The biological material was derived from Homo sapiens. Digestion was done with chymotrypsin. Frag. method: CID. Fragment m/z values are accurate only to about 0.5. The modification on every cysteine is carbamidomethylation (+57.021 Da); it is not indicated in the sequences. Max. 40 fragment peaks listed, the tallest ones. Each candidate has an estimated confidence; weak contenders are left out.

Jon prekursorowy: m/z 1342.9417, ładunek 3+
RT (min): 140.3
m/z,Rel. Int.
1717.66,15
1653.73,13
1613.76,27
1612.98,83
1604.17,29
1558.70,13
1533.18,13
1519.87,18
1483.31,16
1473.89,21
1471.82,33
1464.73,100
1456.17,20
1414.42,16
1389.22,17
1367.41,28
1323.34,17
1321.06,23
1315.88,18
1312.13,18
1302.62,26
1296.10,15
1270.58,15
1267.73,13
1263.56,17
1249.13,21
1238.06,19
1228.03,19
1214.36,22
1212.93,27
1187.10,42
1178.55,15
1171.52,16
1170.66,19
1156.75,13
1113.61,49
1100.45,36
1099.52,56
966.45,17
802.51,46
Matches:
  HGAVCGLCGNM[Oxidation]DRNPNNDQVFPN[Deamidated]GTLAPSIPIWGGSW isolated at M+1, outside chance
  HGAVCGLCGNM[Oxidation]DRNPNN[Deamidated]DQVFPN[Deamidated]GTLAPSIPIWGGSW, outside chance
  HGAVCGLCGNM[Oxidation]DRNPN[Deamidated]NDQVFPN[Deamidated]GTLAPSIPIWGGSW, outside chance
  HGAVCGLCGNM[Oxidation]DRN[Deamidated]PNNDQVFPN[Deamidated]GTLAPSIPIWGGSW, outside chance
Neutral mass: 4025.803 Da (M+1 peak)
Labelled peaks (top candidate): 802.51 (y7); 1099.52 (y10); 1100.45 (y10 isotope); 1113.61 (b20++); 1170.66 (y11); 1171.52 (y11 isotope); 1187.10 (b21++); 1270.58 (b12-H2O); 1558.70 (b14); 1612.98 (b30++); 1653.73 (y16); 1717.66 (b32++)